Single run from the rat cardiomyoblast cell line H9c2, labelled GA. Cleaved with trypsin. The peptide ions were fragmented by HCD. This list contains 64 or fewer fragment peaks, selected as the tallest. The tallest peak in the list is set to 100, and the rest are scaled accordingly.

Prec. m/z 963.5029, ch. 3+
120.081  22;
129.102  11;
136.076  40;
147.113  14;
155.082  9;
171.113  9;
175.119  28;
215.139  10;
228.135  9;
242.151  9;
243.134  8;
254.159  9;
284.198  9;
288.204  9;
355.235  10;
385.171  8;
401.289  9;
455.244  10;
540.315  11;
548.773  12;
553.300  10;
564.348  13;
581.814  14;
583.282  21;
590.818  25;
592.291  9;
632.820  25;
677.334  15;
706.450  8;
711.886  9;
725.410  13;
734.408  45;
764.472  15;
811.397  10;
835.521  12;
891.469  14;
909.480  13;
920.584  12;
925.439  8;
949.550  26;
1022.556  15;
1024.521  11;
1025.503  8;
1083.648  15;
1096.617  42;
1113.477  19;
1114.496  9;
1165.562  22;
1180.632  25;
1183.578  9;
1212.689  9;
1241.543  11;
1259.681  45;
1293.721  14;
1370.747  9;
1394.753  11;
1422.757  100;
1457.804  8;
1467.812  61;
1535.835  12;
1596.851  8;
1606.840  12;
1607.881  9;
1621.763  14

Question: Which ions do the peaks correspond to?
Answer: 120.081 F immonium; 136.076 Y immonium; 171.113 int(VA); 175.119 y(1); 228.135 int(VQ); 284.198 int(VAL); 288.204 y(2); 401.289 y(3); 540.315 b(5); 564.348 y(4); 711.886 y(11)++; 764.472 y(6); 949.550 y(8); 1025.503 b(10); 1096.617 y(9); 1165.562 b(12)-H2O; 1183.578 b(12); 1259.681 y(10); 1422.757 y(11); 1535.835 y(12)

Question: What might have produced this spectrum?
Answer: LVQQAGNQADASVALYYFNASLYLLR
Certainty: 99%

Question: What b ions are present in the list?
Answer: b5, b10 and b12.

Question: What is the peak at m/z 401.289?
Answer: The ion at m/z 401.289 is y(3), corresponding to the last 3 residues (LLR), charge 1+.

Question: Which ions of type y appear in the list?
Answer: y1, y2, y3, y4, y6, y8, y9, y10, y11 and y12.